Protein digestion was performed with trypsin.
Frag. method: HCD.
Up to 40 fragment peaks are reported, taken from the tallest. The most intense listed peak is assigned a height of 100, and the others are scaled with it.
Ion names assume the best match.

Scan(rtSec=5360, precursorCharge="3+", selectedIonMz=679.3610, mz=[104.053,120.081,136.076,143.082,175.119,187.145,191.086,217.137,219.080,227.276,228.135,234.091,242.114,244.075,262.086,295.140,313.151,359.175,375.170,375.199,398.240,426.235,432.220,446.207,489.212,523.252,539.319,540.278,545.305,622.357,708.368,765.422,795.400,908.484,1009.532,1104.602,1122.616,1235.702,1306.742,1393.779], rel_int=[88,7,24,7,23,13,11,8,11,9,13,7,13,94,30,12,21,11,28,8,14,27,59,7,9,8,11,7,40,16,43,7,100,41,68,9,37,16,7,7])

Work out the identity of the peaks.
- Imm-M, 104.053
- Imm-Y, 136.076
- y1, 175.119
- int. LN, 228.135
- a2, 234.091
- int. PGS, 242.114
- b2-H2O, 244.075
- b2, 262.086
- int. PGSA, 313.151
- b3, 375.170
- y3, 375.199
- int. PGSAL, 426.235
- y4, 432.220
- b4, 489.212
- int. PGSALL, 539.319
- y5, 545.305
- y6, 708.368
- y15-H2O(2+), 765.422
- y7, 795.400
- y8, 908.484
- y9, 1009.532
- y10-H2O, 1104.602
- y10, 1122.616
- y11, 1235.702
- y12, 1306.742
- y13, 1393.779

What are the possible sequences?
{"NM[Oxidation]LNPGSALLTLSYLGAER": "90%"}

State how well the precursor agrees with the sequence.
The error is +10.0 ppm relative to the theoretical m/z of 679.3542.

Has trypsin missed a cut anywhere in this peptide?
No, none.

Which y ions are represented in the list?
y1, y3, y4, y5, y6, y7, y8, y9, y10, y11, y12 and y13.

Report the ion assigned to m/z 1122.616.
m/z 1122.616: y10, the last 10 residues (LTLSYLGAER), charge 1+.